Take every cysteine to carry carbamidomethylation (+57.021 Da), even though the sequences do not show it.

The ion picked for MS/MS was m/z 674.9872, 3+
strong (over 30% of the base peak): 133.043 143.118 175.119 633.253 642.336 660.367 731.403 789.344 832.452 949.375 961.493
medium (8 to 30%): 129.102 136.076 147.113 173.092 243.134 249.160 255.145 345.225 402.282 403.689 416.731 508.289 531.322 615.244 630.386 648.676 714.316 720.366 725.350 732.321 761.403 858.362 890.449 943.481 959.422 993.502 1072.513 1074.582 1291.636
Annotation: 832.45 is y7, 961.49 is y8, 731.40 is y6, 175.12 is y1, 660.37 is y5, 143.12 is a1, 949.38 is b8, 133.04 is immonium C(cam), 633.25 is b5, 789.34 is b7, 1074.58 is y9, 732.32 is b6, 943.48 is y8-H2O, 531.32 is y4, 1291.64 is y11, 615.24 is b5-H2O, 243.13 is LE internal, 714.32 is b6-H2O, 416.73 is y7²⁺, 173.09 is TA internal, 402.28 is y3
Best candidate: (ac)-KMEDSVGCLETAEEVKR
Reliability: very high
Could also be: none in contention
Modifications: acetylation on the N-terminus; Chemical formula: C82H139N23O32S2; Calculated mass: 2021.9398 Da; Error: -0.0 ppm; Share of listed intensity explained: 69%; Bond coverage: 11 of 16; Protein match: Myosin-9 (MYH9, P35579); Residues: 1372-1388; Protein's organism: Homo sapiens; Neutral mass: 2021.940 Da

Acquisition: The sample was prepared from Homo sapiens. The protease used was trypsin. Fragmentation | HCD.